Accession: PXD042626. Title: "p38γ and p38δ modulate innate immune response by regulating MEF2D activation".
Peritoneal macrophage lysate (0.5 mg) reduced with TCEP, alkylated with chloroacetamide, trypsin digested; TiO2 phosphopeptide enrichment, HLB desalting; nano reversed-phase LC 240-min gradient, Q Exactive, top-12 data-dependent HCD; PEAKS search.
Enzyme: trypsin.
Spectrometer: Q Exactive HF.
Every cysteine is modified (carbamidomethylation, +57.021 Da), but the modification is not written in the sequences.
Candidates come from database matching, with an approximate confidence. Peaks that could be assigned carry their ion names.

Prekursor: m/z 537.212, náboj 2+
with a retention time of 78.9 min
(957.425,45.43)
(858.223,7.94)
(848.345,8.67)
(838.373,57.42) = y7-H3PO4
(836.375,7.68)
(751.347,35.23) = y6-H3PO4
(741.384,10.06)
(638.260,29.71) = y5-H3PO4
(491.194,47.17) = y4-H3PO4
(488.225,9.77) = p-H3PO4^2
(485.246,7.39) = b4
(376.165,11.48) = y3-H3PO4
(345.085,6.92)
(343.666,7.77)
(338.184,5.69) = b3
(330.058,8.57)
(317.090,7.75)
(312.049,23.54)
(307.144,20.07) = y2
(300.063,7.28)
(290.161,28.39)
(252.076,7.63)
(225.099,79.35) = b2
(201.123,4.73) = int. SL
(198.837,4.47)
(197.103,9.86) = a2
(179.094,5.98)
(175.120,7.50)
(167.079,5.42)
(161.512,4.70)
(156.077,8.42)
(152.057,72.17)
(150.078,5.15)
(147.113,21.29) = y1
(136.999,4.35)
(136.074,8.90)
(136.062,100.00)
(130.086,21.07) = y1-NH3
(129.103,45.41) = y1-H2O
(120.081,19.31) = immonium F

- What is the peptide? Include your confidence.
  1. HSLFDS[Phospho]CK [99%]

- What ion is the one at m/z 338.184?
  The peak at m/z 338.184 comes from b3, that is, the first 3 residues (HSL), charge 1+.

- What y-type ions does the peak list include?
  y1 and y2.

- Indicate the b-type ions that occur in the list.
  b2, b3 and b4.

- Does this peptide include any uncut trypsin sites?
  It has none.